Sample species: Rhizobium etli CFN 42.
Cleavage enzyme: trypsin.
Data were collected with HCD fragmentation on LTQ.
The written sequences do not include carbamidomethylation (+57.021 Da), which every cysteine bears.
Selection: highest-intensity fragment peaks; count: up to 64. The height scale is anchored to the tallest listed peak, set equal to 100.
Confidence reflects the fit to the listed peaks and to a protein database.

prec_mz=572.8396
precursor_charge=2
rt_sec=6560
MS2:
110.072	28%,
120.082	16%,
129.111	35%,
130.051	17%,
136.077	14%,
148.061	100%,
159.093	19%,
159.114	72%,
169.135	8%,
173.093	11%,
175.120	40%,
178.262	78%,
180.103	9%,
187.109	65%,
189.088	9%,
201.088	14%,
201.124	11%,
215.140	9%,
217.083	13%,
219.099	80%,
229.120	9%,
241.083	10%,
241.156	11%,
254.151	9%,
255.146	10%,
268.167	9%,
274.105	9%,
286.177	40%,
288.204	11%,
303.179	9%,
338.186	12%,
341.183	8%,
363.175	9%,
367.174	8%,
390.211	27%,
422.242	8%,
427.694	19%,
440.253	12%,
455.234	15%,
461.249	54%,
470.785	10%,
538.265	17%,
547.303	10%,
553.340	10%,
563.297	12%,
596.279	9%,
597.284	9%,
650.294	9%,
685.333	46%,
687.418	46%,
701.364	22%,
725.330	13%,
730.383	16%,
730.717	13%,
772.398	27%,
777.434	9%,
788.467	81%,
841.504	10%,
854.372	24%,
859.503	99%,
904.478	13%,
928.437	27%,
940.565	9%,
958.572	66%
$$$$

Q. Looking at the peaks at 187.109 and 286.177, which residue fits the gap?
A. The observed gap, 99.068, agrees with the residue mass of valine (V), 99.068.

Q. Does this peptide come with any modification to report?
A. No reportable modification.

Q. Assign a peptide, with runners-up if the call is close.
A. SVVATLLASQR
How sure: secure, 99%

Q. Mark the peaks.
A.
y1 175.120
y2 303.179
y3 390.211
y4 461.249
y6 687.418
y7 788.467
y8 859.503
y9 958.572
b2 187.109
b3 286.177
y9-H2O 940.565
y9-H2O^2 470.785
b3-H2O 268.167
b5-H2O 440.253
b6-H2O 553.340
a2 159.114
internal-AT 173.093
internal-TL 215.140

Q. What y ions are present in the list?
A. y1, y2, y3, y4, y6, y7, y8 and y9.

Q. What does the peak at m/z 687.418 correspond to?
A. Ion: y6. m/z: 687.418. Corresponds to the last 6 residues (LLASQR), charge 1+.